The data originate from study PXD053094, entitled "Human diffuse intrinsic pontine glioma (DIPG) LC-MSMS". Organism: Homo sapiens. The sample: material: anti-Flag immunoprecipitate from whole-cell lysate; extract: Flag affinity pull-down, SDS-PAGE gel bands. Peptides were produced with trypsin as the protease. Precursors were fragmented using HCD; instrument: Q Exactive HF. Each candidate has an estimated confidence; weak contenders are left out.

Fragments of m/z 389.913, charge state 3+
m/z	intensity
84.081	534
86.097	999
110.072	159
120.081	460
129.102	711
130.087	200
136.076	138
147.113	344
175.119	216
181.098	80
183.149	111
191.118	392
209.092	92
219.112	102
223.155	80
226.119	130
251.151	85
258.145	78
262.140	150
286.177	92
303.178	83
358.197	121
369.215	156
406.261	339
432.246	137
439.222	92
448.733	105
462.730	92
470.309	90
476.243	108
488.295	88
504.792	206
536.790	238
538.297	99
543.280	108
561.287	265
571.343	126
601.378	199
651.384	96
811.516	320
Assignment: IDKPILK[Carbamidomethyl]AGR
Probability: 0.75
Runners-up: none close
Observed mass: 1166.717 Da
Labelled peaks:
| m/z | ion |
|---|---|
| 175.12 | y1 |
| 303.18 | y3 |
| 488.30 | y4 |
| 601.38 | y5 |
| 811.52 | y7 |
| 406.26 | y7++ |
| 470.31 | y8++ |
| 84.08 | immonium K-NH3 |
| 86.10 | immonium L/I |